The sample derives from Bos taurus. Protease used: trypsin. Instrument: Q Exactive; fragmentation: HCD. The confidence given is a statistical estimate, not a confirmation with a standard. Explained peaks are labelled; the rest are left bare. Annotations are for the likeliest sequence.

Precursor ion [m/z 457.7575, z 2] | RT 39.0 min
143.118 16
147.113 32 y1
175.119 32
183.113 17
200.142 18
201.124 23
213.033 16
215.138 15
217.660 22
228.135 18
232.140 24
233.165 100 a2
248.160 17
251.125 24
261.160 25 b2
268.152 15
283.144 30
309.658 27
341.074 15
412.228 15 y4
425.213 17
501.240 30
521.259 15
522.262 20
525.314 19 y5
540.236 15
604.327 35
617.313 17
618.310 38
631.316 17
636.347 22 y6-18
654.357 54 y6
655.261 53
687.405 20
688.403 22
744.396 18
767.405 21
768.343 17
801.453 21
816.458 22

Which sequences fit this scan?
FLEIGAHK (near certain, 98%)

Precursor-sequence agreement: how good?
Taking 457.7584 as the calculated m/z, the error equals -1.9 ppm.

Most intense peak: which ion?
Identity of m/z 233.165: a2 - the first 2 residues (FL), charge 1+, minus CO.